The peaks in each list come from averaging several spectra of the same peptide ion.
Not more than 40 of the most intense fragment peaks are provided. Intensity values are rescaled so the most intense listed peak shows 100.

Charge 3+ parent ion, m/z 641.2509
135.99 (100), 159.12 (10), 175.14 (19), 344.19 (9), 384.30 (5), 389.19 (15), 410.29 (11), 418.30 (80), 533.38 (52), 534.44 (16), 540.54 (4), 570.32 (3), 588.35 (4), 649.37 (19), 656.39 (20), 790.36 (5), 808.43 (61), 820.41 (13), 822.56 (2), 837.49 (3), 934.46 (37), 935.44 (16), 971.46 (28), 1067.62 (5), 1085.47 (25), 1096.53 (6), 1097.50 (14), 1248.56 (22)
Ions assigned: y1 = 175.14, y3 = 418.30, y4 = 533.38, y6 = 808.43, y7 = 971.46, y8 = 1085.47, y9 = 1248.56, b6 = 837.49, y2-NH3 = 344.19, y6-H2O = 790.36, y8-H2O = 1067.62, b3-NH3 = 389.19, b5-H2O = 656.39, b6-NH3 = 820.41, b6-H2O 2+ = 410.29, b8-H2O = 1096.53, b8-NH3 = 1097.50, immonium Y = 135.99, immonium W = 159.12, y4 isotope = 534.44
Candidates, best first:
#1 QNYMHYNYC(+57.02)DDGWR [firm]
Modified residues: carbamidomethylation on C9 | Formula: C83H108N24O26S2 | Calculated mass: 1920.7308 Da | Backbone bonds with an ion: 7 of 13

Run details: Organism of origin: Zea mays. Fragmentation by HCD. MS2 resolution: low (0.5 m/z tolerance).